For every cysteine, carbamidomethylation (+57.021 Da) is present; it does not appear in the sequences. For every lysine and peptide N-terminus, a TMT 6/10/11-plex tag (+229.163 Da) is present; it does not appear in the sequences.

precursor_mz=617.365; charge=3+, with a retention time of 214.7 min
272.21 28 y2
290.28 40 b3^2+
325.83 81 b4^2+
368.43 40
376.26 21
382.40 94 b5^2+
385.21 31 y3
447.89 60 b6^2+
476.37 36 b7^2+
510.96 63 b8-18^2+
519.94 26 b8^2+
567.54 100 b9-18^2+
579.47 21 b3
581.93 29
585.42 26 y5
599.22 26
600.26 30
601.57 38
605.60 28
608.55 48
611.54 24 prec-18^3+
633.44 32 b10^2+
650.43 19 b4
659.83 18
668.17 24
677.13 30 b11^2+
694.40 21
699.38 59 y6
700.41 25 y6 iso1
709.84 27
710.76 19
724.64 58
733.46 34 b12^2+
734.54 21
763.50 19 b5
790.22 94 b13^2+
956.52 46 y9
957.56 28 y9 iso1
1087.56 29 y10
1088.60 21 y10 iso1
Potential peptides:
  VIHAIMGSINSILPR (prob. 99%)
Chemical formula: C80[13C]4H145N22[15N]O21S
Calculated mass: 1849.0811 Da
Share of listed intensity explained: 70%
Bond coverage: 11 of 14
Termini: one end was not made by the enzyme

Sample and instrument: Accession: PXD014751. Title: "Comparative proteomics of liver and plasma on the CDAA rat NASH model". The sample was taken from Rattus norvegicus. Digested with trypsin. Spectra from Orbitrap Fusion Lumos, fragmentation method CID. Fragments were measured at unit resolution, so match them within 0.5 m/z.